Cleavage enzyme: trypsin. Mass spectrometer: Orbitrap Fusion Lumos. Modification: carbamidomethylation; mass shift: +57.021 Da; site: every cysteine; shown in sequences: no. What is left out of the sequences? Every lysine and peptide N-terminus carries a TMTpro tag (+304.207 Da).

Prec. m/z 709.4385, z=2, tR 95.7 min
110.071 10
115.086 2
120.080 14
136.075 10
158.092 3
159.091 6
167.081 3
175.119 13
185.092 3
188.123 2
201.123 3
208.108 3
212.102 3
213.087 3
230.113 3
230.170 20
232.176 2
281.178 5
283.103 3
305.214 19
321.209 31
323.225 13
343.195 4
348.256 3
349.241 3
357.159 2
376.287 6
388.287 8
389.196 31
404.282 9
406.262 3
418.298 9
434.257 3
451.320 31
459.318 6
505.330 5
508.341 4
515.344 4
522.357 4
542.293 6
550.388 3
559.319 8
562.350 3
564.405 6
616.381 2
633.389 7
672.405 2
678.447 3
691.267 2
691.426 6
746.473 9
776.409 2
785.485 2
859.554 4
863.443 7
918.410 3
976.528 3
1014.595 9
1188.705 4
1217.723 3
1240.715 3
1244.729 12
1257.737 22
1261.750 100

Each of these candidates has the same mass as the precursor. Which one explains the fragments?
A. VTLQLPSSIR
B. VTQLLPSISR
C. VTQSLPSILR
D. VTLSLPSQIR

VTQLLPSISR, option B.

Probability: 99%
Identified fragments:
y1	175.119
y5	559.319
y6	672.405
y7	785.485
y9	1014.595
b1	404.282
b2	505.330
b3	633.389
b4	746.473
b5	859.554
y1-NH3	158.092
y5-NH3	542.293
a1	376.287
intact tag	305.214